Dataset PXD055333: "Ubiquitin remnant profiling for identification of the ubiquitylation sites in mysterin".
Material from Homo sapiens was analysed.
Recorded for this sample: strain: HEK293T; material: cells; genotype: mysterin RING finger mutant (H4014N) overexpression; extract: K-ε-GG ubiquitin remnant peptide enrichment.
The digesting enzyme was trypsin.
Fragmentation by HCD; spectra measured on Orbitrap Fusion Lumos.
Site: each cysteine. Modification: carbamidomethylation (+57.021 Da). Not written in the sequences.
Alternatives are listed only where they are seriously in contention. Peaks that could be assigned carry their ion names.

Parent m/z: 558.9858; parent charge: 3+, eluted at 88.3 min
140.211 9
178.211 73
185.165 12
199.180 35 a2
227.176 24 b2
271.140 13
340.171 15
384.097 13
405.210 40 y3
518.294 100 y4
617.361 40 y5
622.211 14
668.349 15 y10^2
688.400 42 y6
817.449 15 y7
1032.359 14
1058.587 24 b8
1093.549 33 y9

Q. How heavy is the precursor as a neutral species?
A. 1673.936 Da; that is (m/z − 1.00728) times 3.

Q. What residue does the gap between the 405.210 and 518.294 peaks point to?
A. The peaks are 113.084 apart, matching leucine or isoleucine (L/I) with residue mass 113.084.

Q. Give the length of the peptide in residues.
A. Number of residues: 13.

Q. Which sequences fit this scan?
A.
1) LLLK(gg)EFEAVLTER	very strong, 99%